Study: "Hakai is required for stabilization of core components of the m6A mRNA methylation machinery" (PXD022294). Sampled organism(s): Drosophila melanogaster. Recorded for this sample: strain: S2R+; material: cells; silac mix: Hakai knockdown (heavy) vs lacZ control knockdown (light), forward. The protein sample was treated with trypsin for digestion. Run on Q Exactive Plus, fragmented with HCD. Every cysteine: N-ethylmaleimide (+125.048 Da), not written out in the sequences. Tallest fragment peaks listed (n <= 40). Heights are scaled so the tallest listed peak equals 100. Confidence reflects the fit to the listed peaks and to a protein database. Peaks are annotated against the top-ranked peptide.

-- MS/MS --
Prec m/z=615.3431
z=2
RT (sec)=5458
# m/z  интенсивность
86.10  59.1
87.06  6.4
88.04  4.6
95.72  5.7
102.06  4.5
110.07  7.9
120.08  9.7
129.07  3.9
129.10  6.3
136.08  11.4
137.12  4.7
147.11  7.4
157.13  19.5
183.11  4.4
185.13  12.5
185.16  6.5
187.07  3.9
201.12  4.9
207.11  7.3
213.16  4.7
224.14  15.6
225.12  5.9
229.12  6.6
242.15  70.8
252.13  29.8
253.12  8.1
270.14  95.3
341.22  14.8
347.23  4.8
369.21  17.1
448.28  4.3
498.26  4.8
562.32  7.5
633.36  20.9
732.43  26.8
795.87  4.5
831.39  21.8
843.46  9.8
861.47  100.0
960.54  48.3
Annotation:
m/z 86.10: L/I immonium
m/z 87.06: N immonium
m/z 102.06: E immonium
m/z 129.07: a1
m/z 129.10: y1-H2O
m/z 147.11: y1
m/z 183.11: int. SL-H2O
m/z 185.16: int. LV-CO
m/z 201.12: int. SL
m/z 213.16: int. LV
m/z 229.12: int. VE
m/z 242.15: a2
m/z 252.13: b2-H2O
m/z 253.12: b2-NH3
m/z 270.14: b2
m/z 341.22: a3
m/z 347.23: y3
m/z 369.21: b3
m/z 448.28: y4
m/z 498.26: b4
m/z 562.32: y5
m/z 633.36: y6
m/z 732.43: y7
m/z 843.46: y8-H2O
m/z 861.47: y8
m/z 960.54: y9
Rank 1: (+42.01)-NLVEVANTSLK (0.70); something unlisted (0.30)
Neutral mass: 1228.672 Da